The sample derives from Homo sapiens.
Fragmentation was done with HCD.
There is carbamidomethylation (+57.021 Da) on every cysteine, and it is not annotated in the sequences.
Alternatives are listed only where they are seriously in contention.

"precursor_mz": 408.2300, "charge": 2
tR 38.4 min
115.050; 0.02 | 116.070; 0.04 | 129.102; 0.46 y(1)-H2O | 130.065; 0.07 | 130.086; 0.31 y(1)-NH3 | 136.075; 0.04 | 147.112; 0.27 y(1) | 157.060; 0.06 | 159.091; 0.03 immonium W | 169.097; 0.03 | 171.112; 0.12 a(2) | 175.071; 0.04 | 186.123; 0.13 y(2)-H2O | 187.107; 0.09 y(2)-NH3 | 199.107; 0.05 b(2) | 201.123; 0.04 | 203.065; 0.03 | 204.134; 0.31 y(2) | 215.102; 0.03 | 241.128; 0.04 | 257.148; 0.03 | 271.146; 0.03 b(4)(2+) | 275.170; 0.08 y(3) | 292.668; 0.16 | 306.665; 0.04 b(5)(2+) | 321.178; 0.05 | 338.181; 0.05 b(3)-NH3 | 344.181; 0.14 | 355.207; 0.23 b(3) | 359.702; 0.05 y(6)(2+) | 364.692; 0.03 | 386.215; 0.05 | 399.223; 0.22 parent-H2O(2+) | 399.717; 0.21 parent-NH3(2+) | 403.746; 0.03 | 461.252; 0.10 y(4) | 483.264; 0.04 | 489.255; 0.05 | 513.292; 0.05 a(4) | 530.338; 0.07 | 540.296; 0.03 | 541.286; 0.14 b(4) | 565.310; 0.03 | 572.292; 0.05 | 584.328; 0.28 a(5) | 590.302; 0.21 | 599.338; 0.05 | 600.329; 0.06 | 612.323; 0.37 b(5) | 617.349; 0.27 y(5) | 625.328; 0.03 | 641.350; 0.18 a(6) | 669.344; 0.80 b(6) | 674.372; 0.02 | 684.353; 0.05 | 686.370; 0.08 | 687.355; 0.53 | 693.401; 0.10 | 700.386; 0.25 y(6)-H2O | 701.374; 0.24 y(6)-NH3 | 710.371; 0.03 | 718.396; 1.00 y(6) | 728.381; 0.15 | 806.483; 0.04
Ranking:
#1 PTRWAGK - 0.99
Modified residues: none; Calculated mass: 814.4450 Da; Precursor error: +0.6 ppm; Intensity explained: 71%; Backbone bonds with an ion: 6 of 6; Taxon: Homo sapiens; Observed mass: 814.445 Da